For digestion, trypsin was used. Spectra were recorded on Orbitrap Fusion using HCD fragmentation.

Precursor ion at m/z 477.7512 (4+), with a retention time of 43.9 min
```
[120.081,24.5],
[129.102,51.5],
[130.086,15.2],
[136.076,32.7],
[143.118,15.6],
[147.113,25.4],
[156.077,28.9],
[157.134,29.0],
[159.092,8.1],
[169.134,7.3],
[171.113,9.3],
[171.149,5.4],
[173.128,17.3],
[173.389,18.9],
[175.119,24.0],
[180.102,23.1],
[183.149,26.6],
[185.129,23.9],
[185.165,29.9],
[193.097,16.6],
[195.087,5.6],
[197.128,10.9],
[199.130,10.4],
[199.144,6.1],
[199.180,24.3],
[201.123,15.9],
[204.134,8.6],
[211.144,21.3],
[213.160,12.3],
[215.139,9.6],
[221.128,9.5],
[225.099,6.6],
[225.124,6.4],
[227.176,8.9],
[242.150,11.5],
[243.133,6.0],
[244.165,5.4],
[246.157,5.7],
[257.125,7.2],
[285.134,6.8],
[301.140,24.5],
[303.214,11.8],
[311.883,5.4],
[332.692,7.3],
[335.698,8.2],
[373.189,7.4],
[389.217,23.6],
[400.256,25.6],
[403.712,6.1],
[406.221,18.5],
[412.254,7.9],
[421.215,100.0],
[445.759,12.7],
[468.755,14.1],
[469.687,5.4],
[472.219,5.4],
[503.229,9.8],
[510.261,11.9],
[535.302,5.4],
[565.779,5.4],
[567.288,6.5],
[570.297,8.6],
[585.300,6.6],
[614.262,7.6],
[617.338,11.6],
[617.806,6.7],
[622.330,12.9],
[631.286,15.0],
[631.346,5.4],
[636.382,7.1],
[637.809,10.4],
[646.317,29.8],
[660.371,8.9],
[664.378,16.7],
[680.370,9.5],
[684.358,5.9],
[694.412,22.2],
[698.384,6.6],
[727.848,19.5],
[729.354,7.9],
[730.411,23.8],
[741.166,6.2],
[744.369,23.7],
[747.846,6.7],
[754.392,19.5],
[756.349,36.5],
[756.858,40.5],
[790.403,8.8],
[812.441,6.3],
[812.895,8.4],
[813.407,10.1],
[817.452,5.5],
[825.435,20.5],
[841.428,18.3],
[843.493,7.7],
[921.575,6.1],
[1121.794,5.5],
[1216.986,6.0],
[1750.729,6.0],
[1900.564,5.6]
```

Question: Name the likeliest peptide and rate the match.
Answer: IAVIGYGSQGHAHSQNLR (prob. 99%)

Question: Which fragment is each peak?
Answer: 136.076 Y immonium; 157.134 a2; 175.119 y1; 185.129 b2; 510.261 y9++; 565.779 y10-NH3++; 617.338 y5; 617.806 y11++; 646.317 y12++; 727.848 y13++; 747.846 y14-NH3++; 754.392 y6; 812.895 y15++; 825.435 y7

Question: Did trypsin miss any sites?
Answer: There are none.

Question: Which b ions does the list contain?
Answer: b2.

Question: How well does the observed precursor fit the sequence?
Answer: We calculate m/z 477.7513, so the error is -0.3 ppm.